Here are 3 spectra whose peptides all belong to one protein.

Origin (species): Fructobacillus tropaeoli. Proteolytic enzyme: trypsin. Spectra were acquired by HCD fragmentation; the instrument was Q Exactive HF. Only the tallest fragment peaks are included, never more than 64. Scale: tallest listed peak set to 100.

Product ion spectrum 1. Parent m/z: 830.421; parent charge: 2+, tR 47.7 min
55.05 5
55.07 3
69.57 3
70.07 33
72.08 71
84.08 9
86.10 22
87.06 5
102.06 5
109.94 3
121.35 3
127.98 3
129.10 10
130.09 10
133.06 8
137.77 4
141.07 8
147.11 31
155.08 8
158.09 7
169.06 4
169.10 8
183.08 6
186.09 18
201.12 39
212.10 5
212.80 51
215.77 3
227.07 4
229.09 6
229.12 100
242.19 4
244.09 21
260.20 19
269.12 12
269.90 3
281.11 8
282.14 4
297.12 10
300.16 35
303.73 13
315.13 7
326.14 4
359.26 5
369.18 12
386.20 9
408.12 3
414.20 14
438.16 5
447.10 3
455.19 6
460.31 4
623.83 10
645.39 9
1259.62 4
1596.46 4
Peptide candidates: {"VEANPGNGEFGQTVIK": "99%"}
Assignments:
mz,ion
147.11,y1+
260.20,y2+
359.26,y3+
460.31,y4+
645.39,y6+
623.83,y12++
229.12,b2+
300.16,b3+
414.20,b4+
129.10,y1-H2O+
130.09,y1-NH3+
242.19,y2-H2O+
282.14,b3-H2O+
201.12,a2+
386.20,a4+
155.08,internal PG
158.09,internal AN-CO
186.09,internal AN
212.10,internal NP
229.09,internal GNG
269.12,internal NPG
297.12,internal EAN-H2O
315.13,internal EAN
326.14,internal PGNG
455.19,internal PGNGE
70.07,P immonium
72.08,V immonium
84.08,K-NH3 immonium
86.10,L/I immonium
87.06,N immonium
102.06,E immonium

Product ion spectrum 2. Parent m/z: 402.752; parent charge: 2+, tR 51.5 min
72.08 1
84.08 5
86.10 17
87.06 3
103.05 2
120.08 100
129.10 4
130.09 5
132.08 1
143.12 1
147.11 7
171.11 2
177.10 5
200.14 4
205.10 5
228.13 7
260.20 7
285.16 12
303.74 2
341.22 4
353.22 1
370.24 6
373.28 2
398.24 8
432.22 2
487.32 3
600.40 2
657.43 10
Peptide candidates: {"FGLNIIK": "99%"}
Assignments:
mz,ion
147.11,y1+
260.20,y2+
373.28,y3+
487.32,y4+
600.40,y5+
657.43,y6+
205.10,b2+
432.22,b4+
129.10,y1-H2O+
130.09,y1-NH3+
177.10,a2+
143.12,internal GL-CO
171.11,internal GL
200.14,internal LN-CO
228.13,internal LN
285.16,internal GLN
341.22,internal LNI
398.24,internal GLNI
84.08,K-NH3 immonium
86.10,L/I immonium
87.06,N immonium
120.08,F immonium

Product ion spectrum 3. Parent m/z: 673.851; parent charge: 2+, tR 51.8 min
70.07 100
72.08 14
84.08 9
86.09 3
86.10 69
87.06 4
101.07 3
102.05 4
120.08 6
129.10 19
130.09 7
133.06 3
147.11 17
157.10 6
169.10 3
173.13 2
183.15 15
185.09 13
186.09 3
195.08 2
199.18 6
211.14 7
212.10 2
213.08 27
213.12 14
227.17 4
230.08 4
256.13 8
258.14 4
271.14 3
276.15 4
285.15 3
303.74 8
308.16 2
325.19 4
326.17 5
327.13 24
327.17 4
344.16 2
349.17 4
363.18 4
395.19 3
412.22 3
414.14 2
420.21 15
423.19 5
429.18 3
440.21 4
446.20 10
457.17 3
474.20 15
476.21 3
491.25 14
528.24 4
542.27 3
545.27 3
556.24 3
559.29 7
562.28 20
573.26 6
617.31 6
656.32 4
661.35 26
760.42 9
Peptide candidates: {"LPDNFVVAAGSEK": "99%"}
Assignments:
mz,ion
147.11,y1+
276.15,y2+
363.18,y3+
420.21,y4+
491.25,y5+
562.28,y6+
661.35,y7+
760.42,y8+
617.31,y12++
211.14,b2+
326.17,b3+
440.21,b4+
129.10,y1-H2O+
130.09,y1-NH3+
258.14,y2-H2O+
308.16,b3-H2O+
423.19,b4-NH3+
183.15,a2+
185.09,internal PD-CO
213.08,internal PD
230.08,internal DN
327.13,internal PDN
474.20,internal PDNF
573.26,internal PDNFV
70.07,P immonium
72.08,V immonium
84.08,K-NH3 immonium
86.10,L/I immonium
87.06,N immonium
102.05,E immonium
120.08,F immonium

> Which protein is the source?
GMP synthase [glutamine-hydrolyzing] (guaA, A0ABN9YSB5).

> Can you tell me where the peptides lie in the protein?
VEANPGNGEFGQTVIK (98-113), LPDNFVVAAGSEK (141-153), FGLNIIK (272-278).

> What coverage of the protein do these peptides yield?
Sequence coverage: 36/513 residues, 7%.